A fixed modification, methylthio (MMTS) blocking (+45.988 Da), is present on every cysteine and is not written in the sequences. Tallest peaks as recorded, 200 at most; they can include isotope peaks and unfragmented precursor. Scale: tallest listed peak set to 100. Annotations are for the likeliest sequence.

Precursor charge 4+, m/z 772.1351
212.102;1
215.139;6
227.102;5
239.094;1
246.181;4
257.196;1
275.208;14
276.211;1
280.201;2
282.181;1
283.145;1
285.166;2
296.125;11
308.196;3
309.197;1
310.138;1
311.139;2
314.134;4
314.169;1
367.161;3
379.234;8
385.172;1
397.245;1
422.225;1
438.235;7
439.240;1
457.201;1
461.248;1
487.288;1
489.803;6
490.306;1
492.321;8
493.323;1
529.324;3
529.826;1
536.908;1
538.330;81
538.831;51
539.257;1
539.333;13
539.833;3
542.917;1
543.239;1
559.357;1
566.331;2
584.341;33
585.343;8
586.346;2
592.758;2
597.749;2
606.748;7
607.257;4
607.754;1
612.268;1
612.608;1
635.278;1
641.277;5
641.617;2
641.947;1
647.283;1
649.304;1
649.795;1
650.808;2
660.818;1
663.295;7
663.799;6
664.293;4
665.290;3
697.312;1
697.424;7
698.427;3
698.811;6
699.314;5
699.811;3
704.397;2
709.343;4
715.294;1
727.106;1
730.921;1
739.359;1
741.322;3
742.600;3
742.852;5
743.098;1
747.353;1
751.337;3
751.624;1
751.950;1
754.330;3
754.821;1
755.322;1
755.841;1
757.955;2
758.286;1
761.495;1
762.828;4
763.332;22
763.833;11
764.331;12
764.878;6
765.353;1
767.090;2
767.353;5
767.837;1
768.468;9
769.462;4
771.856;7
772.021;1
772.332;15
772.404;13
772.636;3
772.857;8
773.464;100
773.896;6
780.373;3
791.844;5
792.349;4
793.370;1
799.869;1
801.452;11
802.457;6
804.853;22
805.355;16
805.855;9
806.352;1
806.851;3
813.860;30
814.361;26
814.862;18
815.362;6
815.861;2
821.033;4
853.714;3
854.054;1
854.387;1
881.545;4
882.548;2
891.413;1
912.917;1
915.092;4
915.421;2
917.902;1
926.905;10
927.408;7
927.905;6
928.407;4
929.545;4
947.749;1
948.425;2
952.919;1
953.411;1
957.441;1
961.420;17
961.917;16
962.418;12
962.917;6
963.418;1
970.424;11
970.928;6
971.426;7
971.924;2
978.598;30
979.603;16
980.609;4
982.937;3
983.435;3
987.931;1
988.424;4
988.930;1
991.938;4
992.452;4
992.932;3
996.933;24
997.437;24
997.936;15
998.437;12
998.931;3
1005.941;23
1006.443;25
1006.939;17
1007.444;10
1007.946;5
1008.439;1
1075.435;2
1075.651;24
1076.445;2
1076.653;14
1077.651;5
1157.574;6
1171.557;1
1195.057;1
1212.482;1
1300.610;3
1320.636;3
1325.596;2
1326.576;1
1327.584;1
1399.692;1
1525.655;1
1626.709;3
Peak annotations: internal-PE at 227.102, y2-H2O at 257.196, y2 at 275.208, y2+i at 276.211, internal-PIA at 282.181, b2 at 285.166, internal-PES-H2O at 296.125, internal-PPI at 308.196, internal-PPI+i at 309.197, internal-PPD at 310.138, internal-PES at 314.134, internal-IAE at 314.169, internal-APPI at 379.234, internal-PESA at 385.172, b3 at 422.225, internal-PPDK at 438.235, internal-PPDK+i at 439.240, y4 at 487.288, y9²⁺ at 489.803, y9²⁺+i at 490.306, internal-PPIAL at 492.321, internal-PPIAL+i at 493.323, y10-H2O²⁺ at 529.324, y10-H2O²⁺+i at 529.826, y10²⁺ at 538.330, y10²⁺+i at 538.831, y10²⁺+2i at 539.333, y10²⁺+3i at 539.833, y5-H2O at 566.331, y5 at 584.341, y5+i at 585.343, y5+2i at 586.346, b11-H2O²⁺ at 597.749, b11²⁺ at 606.748, b18³⁺ at 647.283, b12²⁺ at 663.295, b12²⁺+i at 663.799, y6 at 697.424, y6+i at 698.427, b13²⁺ at 698.811, b13²⁺+i at 699.314, b13²⁺+2i at 699.811, b14-H2O²⁺ at 754.330, b14-NH3²⁺ at 754.821, b14-NH3²⁺+i at 755.322, b14²⁺ at 763.332, b14²⁺+i at 763.833, b14²⁺+2i at 764.331, y7 at 768.468, b15-H2O²⁺ at 804.853, b15-H2O²⁺+i at 805.355, b15-H2O²⁺+2i at 805.855, b15-H2O²⁺+3i at 806.352, b15²⁺ at 813.860, b15²⁺+i at 814.361, b15²⁺+2i at 814.862, b15²⁺+3i at 815.362, y8 at 881.545, y8+i at 882.548, b17-H2O²⁺ at 917.902, b17²⁺ at 926.905, b17²⁺+i at 927.408, b17²⁺+2i at 927.905, b17²⁺+3i at 928.407, b18-H2O²⁺ at 961.420, b18-H2O²⁺+i at 961.917, b18-H2O²⁺+2i at 962.418, b18-H2O²⁺+3i at 962.917, b18²⁺ at 970.424, b18²⁺+i at 970.928, b18²⁺+2i at 971.426, b18²⁺+3i at 971.924, y9 at 978.598, y9+i at 979.603, y9+2i at 980.609, b19-H2O²⁺ at 996.933, b19-H2O²⁺+i at 997.437, b19-H2O²⁺+2i at 997.936, b19-H2O²⁺+3i at 998.437, b19²⁺ at 1005.941, b19²⁺+i at 1006.443, b19²⁺+2i at 1006.939, b19²⁺+3i at 1007.444, b10 at 1075.435, y10 at 1075.651, b10+i at 1076.445, y10+i at 1076.653, y10+2i at 1077.651, b23²⁺ at 1195.057, b12 at 1325.596, b14 at 1525.655, b15 at 1626.709
Peptide candidates:
1) RQHSACASTSHIAETPESAPPIALPPDKK (very high)
Mods: only the fixed ones
Chemical formula: C131H213N39O43S2
Share of listed intensity explained: 69%
Bonds covered: 18 of 28
Source protein: PHD finger protein 3 (PHF3, Q92576)
Species: Homo sapiens
Observed mass: 3084.511 Da
Residues the ladder does not order: R1-Q2, S4-S10, P16-E17, P26-D27

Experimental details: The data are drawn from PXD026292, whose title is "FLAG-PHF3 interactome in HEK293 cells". The sample under study is from Homo sapiens. Experimental condition: strain: HEK293T; material: cells (anti-FLAG immunoprecipitate); time: 48 h after transfection. Cleaved with trypsin. These are HCD spectra acquired on Q Exactive.